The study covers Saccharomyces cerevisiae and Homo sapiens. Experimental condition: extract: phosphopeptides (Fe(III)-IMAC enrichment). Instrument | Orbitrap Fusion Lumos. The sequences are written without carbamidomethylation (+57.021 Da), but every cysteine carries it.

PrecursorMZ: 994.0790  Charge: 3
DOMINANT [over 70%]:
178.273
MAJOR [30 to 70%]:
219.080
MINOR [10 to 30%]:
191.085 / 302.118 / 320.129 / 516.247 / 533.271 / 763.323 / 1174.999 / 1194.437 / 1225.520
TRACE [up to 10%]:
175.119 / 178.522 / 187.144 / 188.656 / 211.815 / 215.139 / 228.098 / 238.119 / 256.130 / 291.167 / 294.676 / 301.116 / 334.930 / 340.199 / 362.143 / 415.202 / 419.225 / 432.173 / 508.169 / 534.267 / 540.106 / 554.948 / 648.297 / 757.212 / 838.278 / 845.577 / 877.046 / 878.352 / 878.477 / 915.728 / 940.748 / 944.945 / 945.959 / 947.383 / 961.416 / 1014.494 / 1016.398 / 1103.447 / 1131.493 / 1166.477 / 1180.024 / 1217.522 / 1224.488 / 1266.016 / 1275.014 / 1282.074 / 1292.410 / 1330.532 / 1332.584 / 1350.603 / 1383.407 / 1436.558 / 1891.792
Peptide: M[Oxidation]ATLTSGGEKPNKDLESCS[Phospho]DDDNQGSK
Certainty: good, 85%
Close rivals: M[Oxidation]ATLTSGGEKPNKDLES[Phospho]CSDDDNQGSK, speculative, 15%
The fragments leave the site open.
Chemical formula: C113H187N34O54PS2; Calculated monoisotopic mass: 2979.2111 Da; Matched intensity: 54%; Backbone bonds with an ion: 9 of 26
Peak assignments, assuming the first: 187.144 [internal TL-28]; 191.085 [a2]; 215.139 [internal TL]; 219.080 [b2]; 256.130 [b3-64]; 291.167 [y3]; 302.118 [b3-18]; 320.129 [b3]; 340.199 [internal KPN]; 415.202 [b4-18]; 419.225 [y4]; 516.247 [b5-18]; 533.271 [y5]; 534.267 [y5 iso1]; 648.297 [y6]; 763.323 [y7]; 878.352 [y8]; 961.416 [parent-98(3+)]; 1131.493 [y21-98(2+)]; 1174.999 [y22-98(2+)]; 1194.437 [y11-98]; 1224.488 [b22(2+)]; 1225.520 [y23-98(2+)]; 1282.074 [y24-98(2+)]; 1292.410 [y11]; 1332.584 [y25-98(2+)]; 1436.558 [y13-98]